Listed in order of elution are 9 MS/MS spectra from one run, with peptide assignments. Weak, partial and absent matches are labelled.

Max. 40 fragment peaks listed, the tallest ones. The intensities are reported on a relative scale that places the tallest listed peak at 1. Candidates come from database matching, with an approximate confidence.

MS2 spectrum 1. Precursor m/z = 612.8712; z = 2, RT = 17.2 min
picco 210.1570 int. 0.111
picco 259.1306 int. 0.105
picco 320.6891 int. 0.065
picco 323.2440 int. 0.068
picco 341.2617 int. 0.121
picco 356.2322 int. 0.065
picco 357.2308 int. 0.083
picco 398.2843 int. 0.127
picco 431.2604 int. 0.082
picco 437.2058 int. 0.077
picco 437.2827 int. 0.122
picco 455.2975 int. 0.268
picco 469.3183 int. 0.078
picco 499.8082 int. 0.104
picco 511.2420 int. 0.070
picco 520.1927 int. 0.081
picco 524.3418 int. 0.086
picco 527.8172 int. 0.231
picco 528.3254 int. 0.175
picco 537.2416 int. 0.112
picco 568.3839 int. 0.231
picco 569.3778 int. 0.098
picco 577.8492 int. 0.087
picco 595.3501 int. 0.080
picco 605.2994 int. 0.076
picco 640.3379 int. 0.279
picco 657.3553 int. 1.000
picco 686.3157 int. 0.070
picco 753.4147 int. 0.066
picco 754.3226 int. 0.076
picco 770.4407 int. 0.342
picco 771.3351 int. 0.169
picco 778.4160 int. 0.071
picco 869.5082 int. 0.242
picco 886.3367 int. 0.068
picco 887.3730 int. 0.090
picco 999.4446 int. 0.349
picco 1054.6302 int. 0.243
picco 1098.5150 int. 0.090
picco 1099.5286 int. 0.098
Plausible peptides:
#1 AVGKVIPELNGK [90%]
Interpreted peaks: y4+ (431.2604); y6+ (657.3553); y7+ (770.4407); y8+ (869.5082); y10+ (1054.6302); y10++ (527.8172); b4+ (356.2322); b5+ (455.2975); b6+ (568.3839); y6-NH3+ (640.3379); y7-NH3+ (753.4147); b5-H2O+ (437.2827)

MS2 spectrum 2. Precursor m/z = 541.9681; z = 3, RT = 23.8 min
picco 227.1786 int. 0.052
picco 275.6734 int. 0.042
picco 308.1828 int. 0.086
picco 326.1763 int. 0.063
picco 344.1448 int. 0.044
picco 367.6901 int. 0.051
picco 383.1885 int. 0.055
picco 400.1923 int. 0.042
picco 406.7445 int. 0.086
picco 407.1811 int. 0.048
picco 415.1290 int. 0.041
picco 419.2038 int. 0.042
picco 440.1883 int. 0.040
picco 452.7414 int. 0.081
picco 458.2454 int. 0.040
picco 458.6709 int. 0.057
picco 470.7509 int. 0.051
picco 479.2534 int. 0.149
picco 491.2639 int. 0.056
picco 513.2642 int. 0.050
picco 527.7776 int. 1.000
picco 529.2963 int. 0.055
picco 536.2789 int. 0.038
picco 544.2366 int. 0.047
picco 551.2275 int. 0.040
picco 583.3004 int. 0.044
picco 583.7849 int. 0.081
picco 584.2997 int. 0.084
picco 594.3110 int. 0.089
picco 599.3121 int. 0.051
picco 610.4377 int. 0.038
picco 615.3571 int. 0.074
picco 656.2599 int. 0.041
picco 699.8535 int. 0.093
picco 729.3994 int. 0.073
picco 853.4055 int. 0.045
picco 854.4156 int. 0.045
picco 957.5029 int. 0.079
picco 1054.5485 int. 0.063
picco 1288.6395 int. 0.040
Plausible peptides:
#1 ILLTEPPMNPTKNR [90%]
Interpreted peaks: y5+ (615.3571); y5++ (308.1828); y6+ (729.3994); y8+ (957.5029); y8++ (479.2534); y9+ (1054.5485); y9++ (527.7776); b2+ (227.1786); y10-H2O++ (583.3004); y10-NH3++ (583.7849)

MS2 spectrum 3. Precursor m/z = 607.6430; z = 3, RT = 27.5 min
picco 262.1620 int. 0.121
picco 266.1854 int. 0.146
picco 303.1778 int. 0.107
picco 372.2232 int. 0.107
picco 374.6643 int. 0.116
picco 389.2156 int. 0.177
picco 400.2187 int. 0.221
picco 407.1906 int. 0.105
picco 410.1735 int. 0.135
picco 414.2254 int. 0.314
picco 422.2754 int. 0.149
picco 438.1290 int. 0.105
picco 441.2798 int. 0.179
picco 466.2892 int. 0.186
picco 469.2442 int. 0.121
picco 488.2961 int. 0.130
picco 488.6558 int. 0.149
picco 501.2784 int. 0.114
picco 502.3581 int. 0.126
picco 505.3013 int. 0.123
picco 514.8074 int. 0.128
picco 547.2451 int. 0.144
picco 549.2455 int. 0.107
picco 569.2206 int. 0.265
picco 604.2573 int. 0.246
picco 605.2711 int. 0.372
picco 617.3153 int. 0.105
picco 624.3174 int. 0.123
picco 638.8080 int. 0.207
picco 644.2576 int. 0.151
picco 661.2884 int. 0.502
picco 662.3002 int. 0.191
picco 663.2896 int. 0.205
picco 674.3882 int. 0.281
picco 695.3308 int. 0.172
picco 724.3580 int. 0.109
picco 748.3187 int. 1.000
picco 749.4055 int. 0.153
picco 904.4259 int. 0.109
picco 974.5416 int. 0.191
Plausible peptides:
#1 DKGILFVGSGVSGGEDGAR [90%]
Interpreted peaks: y3+ (303.1778); y5+ (547.2451); y6+ (604.2573); y7+ (661.2884); y8+ (748.3187); y8++ (374.6643); y10+ (904.4259); b6+ (674.3882); b10+ (974.5416); y7-NH3+ (644.2576); y14-H2O++ (638.8080); y15-H2O++ (695.3308)

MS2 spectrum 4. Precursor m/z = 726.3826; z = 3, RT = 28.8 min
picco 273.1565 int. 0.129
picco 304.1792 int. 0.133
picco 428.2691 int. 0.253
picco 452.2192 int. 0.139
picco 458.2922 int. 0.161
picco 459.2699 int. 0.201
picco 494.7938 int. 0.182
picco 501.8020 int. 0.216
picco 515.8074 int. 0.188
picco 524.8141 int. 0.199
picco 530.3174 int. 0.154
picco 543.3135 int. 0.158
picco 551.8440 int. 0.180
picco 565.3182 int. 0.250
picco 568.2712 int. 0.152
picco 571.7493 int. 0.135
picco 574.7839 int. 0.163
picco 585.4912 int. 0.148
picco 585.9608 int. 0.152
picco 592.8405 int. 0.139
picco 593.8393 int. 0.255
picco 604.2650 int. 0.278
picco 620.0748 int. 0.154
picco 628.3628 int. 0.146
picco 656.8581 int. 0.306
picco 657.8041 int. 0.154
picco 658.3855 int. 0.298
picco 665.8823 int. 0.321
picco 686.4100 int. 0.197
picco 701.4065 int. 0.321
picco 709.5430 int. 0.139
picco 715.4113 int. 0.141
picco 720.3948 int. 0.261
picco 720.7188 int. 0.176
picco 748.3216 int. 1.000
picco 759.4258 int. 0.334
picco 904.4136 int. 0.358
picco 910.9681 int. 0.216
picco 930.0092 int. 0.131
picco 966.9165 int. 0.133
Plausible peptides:
#1 DLKDKGILFVGSGVSGGEDGAR [90%]
Interpreted peaks: y6+ (604.2650); y8+ (748.3216); y10+ (904.4136); y19++ (910.9681); b9++ (515.8074); b11++ (593.8393); b13++ (665.8823); b14++ (715.4113); b12-H2O++ (628.3628); b13-H2O++ (656.8581)

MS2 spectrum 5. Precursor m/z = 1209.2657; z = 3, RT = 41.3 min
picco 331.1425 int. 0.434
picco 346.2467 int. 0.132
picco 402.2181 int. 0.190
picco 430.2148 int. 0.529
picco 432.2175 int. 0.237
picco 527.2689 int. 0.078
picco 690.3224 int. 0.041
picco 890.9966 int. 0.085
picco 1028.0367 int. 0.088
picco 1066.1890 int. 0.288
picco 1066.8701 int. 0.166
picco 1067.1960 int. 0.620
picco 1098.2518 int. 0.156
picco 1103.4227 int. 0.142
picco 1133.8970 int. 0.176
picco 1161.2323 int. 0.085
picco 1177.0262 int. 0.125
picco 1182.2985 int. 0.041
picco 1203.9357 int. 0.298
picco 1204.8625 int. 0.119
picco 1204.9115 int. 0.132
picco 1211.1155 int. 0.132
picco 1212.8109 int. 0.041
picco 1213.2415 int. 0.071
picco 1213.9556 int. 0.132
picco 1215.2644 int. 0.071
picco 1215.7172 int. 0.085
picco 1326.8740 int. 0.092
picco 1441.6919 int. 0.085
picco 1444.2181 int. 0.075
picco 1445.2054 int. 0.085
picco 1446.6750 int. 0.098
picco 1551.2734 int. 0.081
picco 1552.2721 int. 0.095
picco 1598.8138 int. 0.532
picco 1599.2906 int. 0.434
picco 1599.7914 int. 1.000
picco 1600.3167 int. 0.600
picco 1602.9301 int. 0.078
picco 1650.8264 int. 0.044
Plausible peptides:
#1 C[+57.0215]GLVPVLAENYETEGTDC[+57.0215]KDTPEKGYLAVAVVK [60%]
#2 anything else [40%]
Interpreted peaks: y26++ (1444.2181); y29++ (1598.8138); b3+ (331.1425); b4+ (430.2148); b5+ (527.2689); b13+ (1446.6750); b21++ (1177.0262); a4+ (402.2181)

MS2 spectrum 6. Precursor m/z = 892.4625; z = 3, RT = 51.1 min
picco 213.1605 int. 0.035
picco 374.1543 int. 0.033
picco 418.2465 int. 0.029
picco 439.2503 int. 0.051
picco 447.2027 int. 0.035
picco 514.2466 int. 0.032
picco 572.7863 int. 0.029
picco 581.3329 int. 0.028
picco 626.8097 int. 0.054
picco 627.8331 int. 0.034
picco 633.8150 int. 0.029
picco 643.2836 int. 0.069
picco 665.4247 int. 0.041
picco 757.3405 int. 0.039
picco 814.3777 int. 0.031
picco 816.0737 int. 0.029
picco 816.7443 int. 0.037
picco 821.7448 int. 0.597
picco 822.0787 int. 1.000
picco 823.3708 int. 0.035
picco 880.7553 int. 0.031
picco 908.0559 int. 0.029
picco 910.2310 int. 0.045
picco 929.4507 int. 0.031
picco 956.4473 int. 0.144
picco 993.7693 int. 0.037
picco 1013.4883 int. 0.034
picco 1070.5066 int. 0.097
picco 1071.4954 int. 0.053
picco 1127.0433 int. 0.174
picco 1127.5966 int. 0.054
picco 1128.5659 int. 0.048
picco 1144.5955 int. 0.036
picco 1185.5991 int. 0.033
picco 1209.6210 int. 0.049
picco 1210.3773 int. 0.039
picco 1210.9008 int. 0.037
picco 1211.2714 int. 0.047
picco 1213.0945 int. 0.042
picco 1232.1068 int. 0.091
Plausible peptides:
#1 LVPLLDIGDIIIDGGNSEYRDTMR [90%]
Interpreted peaks: y11++ (643.2836); y13++ (757.3405); y17++ (956.4473); y19++ (1070.5066); y20++ (1127.0433); y22++ (1232.1068); y22+++ (821.7448); b2+ (213.1605); b22++ (1185.5991); y22+++ M+1 (822.0787)

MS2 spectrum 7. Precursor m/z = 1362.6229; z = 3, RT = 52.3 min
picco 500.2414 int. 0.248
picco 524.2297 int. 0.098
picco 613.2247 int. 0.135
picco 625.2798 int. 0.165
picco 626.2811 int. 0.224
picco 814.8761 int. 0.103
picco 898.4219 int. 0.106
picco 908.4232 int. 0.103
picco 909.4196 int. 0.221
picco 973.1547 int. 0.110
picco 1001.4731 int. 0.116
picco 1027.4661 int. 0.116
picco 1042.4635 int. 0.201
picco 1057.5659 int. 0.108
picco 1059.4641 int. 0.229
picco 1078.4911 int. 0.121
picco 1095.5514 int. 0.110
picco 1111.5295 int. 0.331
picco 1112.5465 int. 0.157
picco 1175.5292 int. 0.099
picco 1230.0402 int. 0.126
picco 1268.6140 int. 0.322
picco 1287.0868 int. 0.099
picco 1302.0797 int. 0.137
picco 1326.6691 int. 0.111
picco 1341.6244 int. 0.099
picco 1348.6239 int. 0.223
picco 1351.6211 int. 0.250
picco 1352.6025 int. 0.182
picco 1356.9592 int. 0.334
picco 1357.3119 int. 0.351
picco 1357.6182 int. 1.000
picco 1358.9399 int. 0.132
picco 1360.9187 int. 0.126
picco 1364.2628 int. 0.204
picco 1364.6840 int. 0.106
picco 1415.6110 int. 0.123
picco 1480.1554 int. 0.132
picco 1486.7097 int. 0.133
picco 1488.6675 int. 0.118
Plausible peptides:
#1 SLGQNPTEAELQDMINEVDADGNGTIDFPEFLTMM[+15.9949]AR [45%]
#2 SLGQNPTEAELQDMINEVDADGNGTIDFPEFLTM[+15.9949]MAR [45%]
The peaks do not settle the modification site.
Interpreted peaks for the leading candidate: y4+ (524.2297); y5+ (625.2798); y9+ (1111.5295); y12+ (1486.7097); y16++ (908.4232); y22++ (1230.0402); b5+ (500.2414); b9+ (898.4219); b10+ (1027.4661); b12+ (1268.6140); precursor-NH3+++ (1356.9592)

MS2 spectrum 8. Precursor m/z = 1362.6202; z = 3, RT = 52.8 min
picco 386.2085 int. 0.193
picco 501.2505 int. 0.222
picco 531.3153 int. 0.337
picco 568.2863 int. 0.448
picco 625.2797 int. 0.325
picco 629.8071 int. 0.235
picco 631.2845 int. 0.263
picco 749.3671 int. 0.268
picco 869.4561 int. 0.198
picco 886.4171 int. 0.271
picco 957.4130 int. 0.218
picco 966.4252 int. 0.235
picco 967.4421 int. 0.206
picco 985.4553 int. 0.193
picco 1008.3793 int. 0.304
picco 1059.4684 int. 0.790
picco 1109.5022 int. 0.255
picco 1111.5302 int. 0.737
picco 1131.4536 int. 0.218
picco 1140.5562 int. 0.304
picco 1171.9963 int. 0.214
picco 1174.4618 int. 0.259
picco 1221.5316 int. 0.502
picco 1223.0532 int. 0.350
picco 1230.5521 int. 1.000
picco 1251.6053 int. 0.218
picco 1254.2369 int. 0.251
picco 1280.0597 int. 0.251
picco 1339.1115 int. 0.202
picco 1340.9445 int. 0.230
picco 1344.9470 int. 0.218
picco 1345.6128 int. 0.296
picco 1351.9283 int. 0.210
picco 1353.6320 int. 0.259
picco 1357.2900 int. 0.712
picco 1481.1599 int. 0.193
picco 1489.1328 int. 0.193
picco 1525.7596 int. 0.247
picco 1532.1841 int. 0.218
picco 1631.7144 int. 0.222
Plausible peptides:
#1 SLGQNPTEAELQDMINEVDADGNGTIDFPEFLTM[+15.9949]MAR [30%]
#2 SLGQNPTEAELQDMINEVDADGNGTIDFPEFLTMM[+15.9949]AR [25%]
#3 anything else [45%]
The peaks do not settle the modification site.
Interpreted peaks for the leading candidate: y5+ (625.2797); y9+ (1111.5302); y10++ (629.8071); b4+ (386.2085); b11+ (1140.5562); y17-NH3++ (957.4130); y22-NH3++ (1221.5316); b12-NH3+ (1251.6053)

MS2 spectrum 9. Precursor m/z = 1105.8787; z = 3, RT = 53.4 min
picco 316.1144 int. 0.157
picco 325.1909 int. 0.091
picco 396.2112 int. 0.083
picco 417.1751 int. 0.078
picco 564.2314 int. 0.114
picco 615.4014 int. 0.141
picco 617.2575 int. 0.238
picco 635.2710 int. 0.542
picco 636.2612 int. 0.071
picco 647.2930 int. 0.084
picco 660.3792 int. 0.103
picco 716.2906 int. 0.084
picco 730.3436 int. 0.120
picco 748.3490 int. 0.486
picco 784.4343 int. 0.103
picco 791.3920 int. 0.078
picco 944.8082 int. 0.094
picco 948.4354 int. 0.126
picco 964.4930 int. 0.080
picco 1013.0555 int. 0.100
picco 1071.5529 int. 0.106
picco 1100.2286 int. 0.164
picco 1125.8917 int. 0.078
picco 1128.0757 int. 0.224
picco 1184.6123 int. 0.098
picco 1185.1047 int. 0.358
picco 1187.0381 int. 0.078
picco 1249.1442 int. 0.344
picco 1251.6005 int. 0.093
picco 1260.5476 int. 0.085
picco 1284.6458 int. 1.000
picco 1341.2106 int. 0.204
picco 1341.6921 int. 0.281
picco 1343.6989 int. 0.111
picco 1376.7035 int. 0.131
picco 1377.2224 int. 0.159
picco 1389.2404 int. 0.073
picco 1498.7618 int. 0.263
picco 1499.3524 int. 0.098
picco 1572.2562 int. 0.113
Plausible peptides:
#1 TAFDEAIAELDTLNEDSYKDSTLIMQLLR [90%]
Interpreted peaks: y5+ (660.3792); y13++ (784.4343); y19++ (1128.0757); y20++ (1184.6123); y21++ (1249.1442); y22++ (1284.6458); y23++ (1341.2106); y24++ (1376.7035); y26++ (1498.7618); y27++ (1572.2562); b5+ (564.2314); b6+ (635.2710); b7+ (748.3490); b9+ (948.4354); b4-H2O+ (417.1751); b6-H2O+ (617.2575); b7-H2O+ (730.3436); int(DEA) (316.1144)

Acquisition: Sample organism: Ovis aries. Enzyme: trypsin. Acquisition was done on timsTOF Pro.